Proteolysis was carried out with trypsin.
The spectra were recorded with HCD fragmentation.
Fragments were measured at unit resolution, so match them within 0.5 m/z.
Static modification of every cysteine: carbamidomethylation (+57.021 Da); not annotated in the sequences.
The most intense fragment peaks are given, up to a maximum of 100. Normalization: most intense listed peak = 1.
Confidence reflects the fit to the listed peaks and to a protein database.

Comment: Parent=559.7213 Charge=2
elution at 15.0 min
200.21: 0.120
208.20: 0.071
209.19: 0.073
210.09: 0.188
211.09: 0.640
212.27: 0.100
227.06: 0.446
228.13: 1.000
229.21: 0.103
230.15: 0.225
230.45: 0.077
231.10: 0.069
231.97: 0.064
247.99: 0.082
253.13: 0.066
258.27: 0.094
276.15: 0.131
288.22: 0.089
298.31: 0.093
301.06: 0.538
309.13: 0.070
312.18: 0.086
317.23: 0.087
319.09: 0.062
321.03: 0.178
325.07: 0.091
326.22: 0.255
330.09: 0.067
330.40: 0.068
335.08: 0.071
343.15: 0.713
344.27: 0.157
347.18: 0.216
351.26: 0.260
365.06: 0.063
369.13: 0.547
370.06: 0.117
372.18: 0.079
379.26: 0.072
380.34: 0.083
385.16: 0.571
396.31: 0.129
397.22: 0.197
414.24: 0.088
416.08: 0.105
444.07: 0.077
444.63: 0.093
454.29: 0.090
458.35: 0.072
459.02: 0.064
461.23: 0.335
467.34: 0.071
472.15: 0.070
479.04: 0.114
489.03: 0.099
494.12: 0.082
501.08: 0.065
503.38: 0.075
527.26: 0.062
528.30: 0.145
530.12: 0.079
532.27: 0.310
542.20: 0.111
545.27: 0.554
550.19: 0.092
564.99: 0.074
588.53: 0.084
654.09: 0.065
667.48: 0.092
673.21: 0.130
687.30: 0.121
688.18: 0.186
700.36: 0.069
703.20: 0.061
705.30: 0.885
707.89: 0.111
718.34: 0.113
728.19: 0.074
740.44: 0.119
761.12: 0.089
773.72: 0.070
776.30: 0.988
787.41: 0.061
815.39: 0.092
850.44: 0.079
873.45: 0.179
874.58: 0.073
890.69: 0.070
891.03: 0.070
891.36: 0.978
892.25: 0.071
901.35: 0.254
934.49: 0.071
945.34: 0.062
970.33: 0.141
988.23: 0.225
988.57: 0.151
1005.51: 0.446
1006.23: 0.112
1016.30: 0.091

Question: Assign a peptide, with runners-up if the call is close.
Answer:
  LNDACCGTAH: confident

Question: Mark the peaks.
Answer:
  200.21 a2
  209.19 y2-18
  210.09 b2-18
  211.09 b2-17
  227.06 y2
  228.13 b2
  325.07 b3-18
  326.22 b3-17
  343.15 b3
  385.16 y4
  397.22 b4-17
  414.24 b4
  503.38 y9(2+)
  527.26 y5-18
  545.27 y5
  705.30 y6
  776.30 y7
  891.36 y8
  945.34 b9-18
  1005.51 y9